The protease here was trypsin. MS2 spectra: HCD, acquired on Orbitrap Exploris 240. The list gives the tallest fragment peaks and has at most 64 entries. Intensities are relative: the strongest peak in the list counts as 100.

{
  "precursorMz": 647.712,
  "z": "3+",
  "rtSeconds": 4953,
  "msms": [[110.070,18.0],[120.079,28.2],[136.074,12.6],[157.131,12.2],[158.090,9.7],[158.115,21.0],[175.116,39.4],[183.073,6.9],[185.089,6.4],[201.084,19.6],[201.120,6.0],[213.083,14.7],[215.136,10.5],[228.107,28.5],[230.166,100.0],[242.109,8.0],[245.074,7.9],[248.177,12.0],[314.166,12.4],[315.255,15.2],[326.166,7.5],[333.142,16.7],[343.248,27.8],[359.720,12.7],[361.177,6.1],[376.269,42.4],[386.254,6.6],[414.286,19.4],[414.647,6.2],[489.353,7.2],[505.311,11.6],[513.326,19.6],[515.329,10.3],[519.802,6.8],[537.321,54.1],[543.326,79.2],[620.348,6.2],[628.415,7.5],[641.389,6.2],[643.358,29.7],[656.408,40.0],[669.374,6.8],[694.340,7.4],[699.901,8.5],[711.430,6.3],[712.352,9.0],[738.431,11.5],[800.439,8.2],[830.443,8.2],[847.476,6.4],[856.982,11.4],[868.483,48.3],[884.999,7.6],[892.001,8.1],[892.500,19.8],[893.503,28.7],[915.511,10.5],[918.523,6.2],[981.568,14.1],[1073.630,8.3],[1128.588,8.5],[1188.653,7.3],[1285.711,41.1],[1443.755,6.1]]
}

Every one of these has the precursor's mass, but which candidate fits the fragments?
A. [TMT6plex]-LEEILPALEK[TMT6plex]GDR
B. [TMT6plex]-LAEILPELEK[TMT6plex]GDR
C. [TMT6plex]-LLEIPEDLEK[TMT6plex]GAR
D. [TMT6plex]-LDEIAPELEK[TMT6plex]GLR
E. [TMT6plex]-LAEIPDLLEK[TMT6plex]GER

Answer: E

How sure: confident
Peak annotations: 158.090: y1-NH3+, 175.116: y1+, 183.073: int AE-H2O, 185.089: int PD-CO, 201.084: int AE, 213.083: int PD, 230.166: whole tag, 314.166: int AEI, 315.255: a1+, 326.166: int IPD, 343.248: b1+, 359.720: y4++, 361.177: y3+, 414.286: b2+, 515.329: a3+, 537.321: y7++, 543.326: b3+, 628.415: a4+, 643.358: y9++, 656.408: b4+, 699.901: y10++, 830.443: y5-NH3+, 847.476: y5+, 868.483: b6+, 981.568: b7+, 1073.630: y7+, 1188.653: y8+, 1285.711: y9+